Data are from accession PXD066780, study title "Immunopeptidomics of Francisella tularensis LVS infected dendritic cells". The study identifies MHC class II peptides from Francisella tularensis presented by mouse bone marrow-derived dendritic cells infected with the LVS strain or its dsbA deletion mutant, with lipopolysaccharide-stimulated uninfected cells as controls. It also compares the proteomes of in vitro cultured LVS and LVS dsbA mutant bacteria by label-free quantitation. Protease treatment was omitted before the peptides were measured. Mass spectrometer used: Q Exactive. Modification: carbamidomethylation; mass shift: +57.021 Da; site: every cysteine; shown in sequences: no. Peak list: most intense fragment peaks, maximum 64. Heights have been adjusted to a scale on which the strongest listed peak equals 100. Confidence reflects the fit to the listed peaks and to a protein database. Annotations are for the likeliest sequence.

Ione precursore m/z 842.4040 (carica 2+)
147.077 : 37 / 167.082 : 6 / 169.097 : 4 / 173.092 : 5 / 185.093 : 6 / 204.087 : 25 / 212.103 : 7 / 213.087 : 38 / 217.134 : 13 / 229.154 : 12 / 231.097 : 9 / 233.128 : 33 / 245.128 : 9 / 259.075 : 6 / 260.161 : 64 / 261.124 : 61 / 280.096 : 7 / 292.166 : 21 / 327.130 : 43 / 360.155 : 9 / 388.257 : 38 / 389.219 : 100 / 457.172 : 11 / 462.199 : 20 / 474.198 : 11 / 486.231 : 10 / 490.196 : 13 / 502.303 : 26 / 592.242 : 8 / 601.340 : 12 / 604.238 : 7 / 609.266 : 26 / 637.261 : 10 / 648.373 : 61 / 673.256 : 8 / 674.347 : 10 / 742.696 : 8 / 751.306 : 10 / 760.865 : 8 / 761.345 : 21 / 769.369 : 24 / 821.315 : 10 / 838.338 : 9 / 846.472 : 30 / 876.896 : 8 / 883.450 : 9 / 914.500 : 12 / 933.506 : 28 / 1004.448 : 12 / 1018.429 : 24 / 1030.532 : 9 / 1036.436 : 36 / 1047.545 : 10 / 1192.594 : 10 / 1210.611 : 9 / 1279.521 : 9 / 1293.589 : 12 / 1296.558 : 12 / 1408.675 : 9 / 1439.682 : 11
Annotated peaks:
389.22  internal PYK
260.16  y2
648.37  y5
261.12  internal PY
327.13  internal PDN
388.26  y3
213.09  internal PD
147.08  y1
1036.44  b9
233.13  internal PY-CO
846.47  y7
933.51  y8
502.30  internal PYKI
609.27  a5
769.37  b13^2+
1018.43  b9-H2O
292.17  internal YK
462.20  internal YNSP
217.13  a2
490.20  internal PDNY
1296.56  b11
457.17  b4-NH3
1439.68  y12
474.20  b4
751.31  b6
821.32  b7-NH3
1047.55  y9
1192.59  y10-H2O
637.26  b5
1210.61  y10
1279.52  b11-NH3
245.13  b2
838.34  b7
1030.53  y9-NH3
360.16  b3
760.87  b13-NH3^2+
604.24  internal PDNYN
185.09  internal SP
167.08  internal SP-H2O
Peptide: FPDNYNSPTPYKIQ (confidence 0.98)
PTMs: none; Precursor error: -0.3 ppm; Explained intensity: 81%; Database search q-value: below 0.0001; Taxon: Mus musculus; Measured neutral mass: 1682.793 Da; Order not fixed by the main ion series: F1-P2, P8-T9, P10-Y11